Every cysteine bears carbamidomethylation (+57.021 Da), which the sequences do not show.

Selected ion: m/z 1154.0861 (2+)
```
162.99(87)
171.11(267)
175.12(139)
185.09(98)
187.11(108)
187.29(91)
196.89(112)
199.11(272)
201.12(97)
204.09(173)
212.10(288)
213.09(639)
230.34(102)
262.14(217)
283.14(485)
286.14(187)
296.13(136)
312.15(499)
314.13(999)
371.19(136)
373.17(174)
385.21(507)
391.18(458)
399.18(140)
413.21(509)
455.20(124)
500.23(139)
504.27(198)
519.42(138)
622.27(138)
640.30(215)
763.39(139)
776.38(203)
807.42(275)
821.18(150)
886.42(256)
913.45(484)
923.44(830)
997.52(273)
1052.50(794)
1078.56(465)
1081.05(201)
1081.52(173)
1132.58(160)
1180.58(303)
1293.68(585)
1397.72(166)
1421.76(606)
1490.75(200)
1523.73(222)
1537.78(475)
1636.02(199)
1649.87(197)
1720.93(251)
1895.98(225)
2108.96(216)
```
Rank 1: TPDVSSALDKLKEFGNTLEDK
Conf.: 90%
Modifications: none
Elemental formula: C100H163N25O37
Monoisotopic mass: 2306.1642 Da
Precursor error: -2.8 ppm
Matched intensity: 64%
Protein: Apolipoprotein C-I (APOC1, P02654)
Position in protein: 27-47
Protein's organism: Homo sapiens
Measured neutral mass: 2306.158 Da
Matched peaks: 171.11 a2; 185.09 int PD-CO; 187.11 int VS; 199.11 b2; 213.09 int PD; 262.14 y2; 286.14 a3; 296.13 b3-H2O; 312.15 int PDV; 314.13 b3; 373.17 y3-H2O; 385.21 a4; 391.18 y3; 413.21 b4; 500.23 b5; 504.27 y4; 640.30 b7-H2O; 776.38 y7; 886.42 b9; 923.44 y8; 997.52 y18(2+); 1052.50 y9; 1081.05 b20(2+); 1180.58 y10; 1293.68 y11; 1421.76 y12; 1649.87 y14; 1720.93 y15

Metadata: Organism(s): Homo sapiens. Sample details: material: colon mucosa biopsy; clinical group: rheumatoid arthritis, gastrointestinal healthy; method: label-free LC-MS/MS, Q Exactive Plus, positive DDA. How were the ions fragmented? By HCD.